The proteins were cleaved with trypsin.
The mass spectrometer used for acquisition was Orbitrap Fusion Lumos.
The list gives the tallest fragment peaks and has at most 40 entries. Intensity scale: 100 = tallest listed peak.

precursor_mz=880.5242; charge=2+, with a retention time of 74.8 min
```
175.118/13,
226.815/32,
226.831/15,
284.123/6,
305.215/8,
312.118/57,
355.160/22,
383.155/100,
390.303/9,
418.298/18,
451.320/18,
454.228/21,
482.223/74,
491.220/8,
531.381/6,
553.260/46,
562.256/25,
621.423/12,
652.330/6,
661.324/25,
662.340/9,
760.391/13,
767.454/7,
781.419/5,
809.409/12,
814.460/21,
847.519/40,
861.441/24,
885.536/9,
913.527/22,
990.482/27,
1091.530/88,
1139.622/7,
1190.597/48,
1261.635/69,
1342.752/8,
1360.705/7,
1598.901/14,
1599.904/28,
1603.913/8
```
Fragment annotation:
451.320	y1
621.423	y3
847.519	y5
1342.752	y10
418.298	b1
531.381	b2
814.460	b5
913.527	b6
1139.622	b8
390.303	a1
885.536	a6
305.215	cleaved tag
Peptide call: (+304.21)-IIN(-17.03)GEVPEGLK(+304.21)
Est. probability: 70%
Could also be: none found